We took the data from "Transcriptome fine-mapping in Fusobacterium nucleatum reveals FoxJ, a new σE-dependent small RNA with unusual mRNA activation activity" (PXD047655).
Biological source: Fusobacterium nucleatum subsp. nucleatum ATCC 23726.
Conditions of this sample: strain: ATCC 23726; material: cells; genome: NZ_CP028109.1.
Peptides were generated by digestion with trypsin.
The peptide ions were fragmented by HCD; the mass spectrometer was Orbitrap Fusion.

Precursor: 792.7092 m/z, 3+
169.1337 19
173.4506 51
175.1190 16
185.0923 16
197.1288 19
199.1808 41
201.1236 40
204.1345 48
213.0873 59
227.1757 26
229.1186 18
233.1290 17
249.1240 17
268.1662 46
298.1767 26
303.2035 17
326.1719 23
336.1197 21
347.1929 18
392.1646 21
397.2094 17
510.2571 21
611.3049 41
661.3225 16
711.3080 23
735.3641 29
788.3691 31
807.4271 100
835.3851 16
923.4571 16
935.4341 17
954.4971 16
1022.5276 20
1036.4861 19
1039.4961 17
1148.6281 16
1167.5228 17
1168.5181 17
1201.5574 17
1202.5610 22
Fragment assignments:
- y3 +AEK, 347.19
- y4 +Y, 510.26
- y5 +T, 611.30
- y7 +PV, 807.43
- y8 +F, 954.50
- b3 +MPY, 392.16
- b7, 788.37
- b8 +F, 935.43
- b9 +T, 1036.49
- int. PVT, 298.18
- int. PDI, 326.17
- int. PDIA, 397.21
- int. PVTYAE, 661.32
Best hit: MPYPDIAFTPDSSFPVTYAEK
Chance of being right: 0.90
Calculated monoisotopic mass: 2375.1032 Da; Bond coverage: 9 of 20; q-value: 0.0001; From protein: Putative dipeptidase (pepD2, D5RFX7); Position in protein: 164-184; Observed mass: 2375.106 Da